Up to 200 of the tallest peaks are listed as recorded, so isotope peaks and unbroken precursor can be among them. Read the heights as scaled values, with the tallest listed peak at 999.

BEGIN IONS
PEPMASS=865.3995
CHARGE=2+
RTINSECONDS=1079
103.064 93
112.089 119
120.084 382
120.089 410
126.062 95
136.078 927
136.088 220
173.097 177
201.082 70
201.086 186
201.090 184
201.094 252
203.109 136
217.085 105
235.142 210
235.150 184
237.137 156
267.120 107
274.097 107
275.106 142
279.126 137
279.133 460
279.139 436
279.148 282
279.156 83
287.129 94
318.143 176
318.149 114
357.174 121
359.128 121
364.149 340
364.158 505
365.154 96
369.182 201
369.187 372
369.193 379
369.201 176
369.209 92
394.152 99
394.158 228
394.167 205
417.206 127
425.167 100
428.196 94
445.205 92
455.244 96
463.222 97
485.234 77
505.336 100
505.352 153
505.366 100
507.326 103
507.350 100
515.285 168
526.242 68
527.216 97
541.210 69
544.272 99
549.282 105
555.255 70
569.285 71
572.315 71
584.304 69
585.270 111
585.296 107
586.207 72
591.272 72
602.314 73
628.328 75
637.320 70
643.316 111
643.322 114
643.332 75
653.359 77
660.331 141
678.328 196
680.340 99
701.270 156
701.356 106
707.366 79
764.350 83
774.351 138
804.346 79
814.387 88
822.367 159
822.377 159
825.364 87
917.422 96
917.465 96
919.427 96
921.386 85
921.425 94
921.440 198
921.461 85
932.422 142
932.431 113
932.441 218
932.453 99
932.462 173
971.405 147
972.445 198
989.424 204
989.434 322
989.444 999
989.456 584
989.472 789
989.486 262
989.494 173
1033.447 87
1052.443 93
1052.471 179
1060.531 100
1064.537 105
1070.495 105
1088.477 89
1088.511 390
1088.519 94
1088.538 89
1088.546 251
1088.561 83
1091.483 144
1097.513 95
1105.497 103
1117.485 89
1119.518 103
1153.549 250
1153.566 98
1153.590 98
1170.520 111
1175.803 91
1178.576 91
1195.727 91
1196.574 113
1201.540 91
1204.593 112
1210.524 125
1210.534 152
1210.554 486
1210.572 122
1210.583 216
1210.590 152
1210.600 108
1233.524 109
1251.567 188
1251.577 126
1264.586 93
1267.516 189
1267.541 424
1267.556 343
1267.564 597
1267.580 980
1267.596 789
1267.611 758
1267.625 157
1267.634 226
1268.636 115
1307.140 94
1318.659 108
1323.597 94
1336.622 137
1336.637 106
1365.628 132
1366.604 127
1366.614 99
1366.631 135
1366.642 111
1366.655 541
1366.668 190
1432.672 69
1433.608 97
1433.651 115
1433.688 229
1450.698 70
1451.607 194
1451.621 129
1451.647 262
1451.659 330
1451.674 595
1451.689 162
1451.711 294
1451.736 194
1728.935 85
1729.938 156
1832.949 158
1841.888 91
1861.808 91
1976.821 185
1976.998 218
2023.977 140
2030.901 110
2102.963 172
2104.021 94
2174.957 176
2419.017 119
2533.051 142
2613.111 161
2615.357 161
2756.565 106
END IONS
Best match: EAYVGGTMVRSGQDPY
Estimated probability: 0.99
Calculated mass: 1728.7777 Da
Bonds covered: 11 of 15
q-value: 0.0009
Protein: Polypeptide N-acetylgalactosaminyltransferase 2 (GALNT2, Q10471)
Location: 84-99
Protein's organism: Homo sapiens
Order not shown by the fragments: E1-A2, S11-Q13, P15-Y16
Fragment ions: y2 at 279.133; y3 at 394.158; y7 at 822.377; y8 at 921.440; y9 at 1052.471; y10 at 1153.549; y11 at 1210.554; y12 at 1267.580; y13 at 1366.631; b2 at 201.086; b3 at 364.149; b4 at 463.222; b10 at 1064.537; b13 at 1336.622; b14 at 1451.659; y7-H2O at 804.346; b4-H2O at 445.205; b14-H2O at 1433.651; a2 at 173.097; imm(R-NH3) at 112.089; imm(Y) at 136.078; b3 13C at 365.154

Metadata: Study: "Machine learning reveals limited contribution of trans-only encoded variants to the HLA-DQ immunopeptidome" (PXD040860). The biological source of the sample is Homo sapiens. Recorded for this sample: run type: fraction series; strain: IHW09100; material: HLA-homozygous B lymphoblastoid cells; medium: RPMI with 15% fetal bovine serum and sodium pyruvate; extract: HLA-DQ-bound peptides (SPVL3 antibody affinity eluate); fraction: RP-HPLC fraction 19. Data were acquired on peptides that had not been treated with a protease. Spectrometer: TripleTOF 5600.